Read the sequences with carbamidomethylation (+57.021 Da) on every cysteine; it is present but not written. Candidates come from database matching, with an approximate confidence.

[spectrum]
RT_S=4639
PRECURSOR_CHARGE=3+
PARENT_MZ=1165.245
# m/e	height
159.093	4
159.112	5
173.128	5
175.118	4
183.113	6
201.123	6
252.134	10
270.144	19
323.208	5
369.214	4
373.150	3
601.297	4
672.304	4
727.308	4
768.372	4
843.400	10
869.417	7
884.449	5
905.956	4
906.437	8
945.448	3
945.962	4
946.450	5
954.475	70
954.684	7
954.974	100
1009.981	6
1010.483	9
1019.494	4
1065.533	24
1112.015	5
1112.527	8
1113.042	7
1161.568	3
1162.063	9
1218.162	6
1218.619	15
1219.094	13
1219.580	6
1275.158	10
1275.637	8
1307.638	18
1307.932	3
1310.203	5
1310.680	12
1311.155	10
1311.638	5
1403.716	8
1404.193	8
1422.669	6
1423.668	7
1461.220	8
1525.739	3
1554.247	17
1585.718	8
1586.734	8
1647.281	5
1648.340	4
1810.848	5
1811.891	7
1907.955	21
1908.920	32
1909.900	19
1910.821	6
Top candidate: not identified

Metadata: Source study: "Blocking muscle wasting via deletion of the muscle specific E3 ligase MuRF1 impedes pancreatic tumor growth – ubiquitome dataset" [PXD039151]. The sample was sourced from Mus musculus. Sample details: material: tibialis anterior muscle (pooled); extract: diGly (K-ε-GG) ubiquitin remnant peptide enrichment. The peptides result from digestion with trypsin. Mass spectrometer: Orbitrap Fusion Lumos. Fragmentation method: HCD.